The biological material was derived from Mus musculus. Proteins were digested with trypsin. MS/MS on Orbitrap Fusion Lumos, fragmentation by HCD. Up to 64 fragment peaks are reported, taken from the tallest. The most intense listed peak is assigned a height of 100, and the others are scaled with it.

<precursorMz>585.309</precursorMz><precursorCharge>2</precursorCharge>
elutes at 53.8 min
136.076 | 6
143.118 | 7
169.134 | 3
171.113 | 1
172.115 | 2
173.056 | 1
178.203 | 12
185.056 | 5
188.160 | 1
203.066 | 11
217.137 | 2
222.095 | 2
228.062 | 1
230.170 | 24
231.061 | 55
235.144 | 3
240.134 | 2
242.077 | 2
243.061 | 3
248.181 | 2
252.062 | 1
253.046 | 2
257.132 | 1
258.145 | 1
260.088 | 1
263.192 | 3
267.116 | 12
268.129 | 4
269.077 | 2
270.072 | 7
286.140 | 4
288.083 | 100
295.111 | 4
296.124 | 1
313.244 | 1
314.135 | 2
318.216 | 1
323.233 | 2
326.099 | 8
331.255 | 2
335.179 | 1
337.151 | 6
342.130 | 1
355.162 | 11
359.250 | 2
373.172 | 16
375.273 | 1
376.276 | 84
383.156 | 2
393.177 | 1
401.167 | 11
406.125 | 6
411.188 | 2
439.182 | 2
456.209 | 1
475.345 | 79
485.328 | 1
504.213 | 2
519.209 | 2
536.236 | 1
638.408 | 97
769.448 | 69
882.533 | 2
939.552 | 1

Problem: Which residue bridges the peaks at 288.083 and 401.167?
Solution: The residue matching the gap of 113.084 is leucine or isoleucine (L/I), residue mass 113.084.

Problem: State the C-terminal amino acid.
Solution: K, lysine.

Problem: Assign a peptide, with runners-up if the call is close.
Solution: DDGLMYVK[TMT6plex], probability 0.99

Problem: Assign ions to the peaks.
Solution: 376.276 [y1], 475.345 [y2], 638.408 [y3], 769.448 [y4], 882.533 [y5], 939.552 [y6], 231.061 [b2], 288.083 [b3], 401.167 [b4], 359.250 [y1-NH3], 270.072 [b3-H2O], 383.156 [b4-H2O], 203.066 [a2], 260.088 [a3], 373.172 [a4], 143.118 [internal-GL-CO], 171.113 [internal-GL], 173.056 [internal-DG], 267.116 [internal-MY-CO], 286.140 [internal-DGL], 295.111 [internal-MY], 136.076 [imm(Y)], 230.170 [whole tag]

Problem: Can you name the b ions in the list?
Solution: b2, b3 and b4.

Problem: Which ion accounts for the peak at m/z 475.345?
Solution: m/z 475.345 is y2: the last 2 residues (VK), charge 1+.

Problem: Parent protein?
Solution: Arylacetamide deacetylase (Aadac, Q99PG0), residues 346 to 353.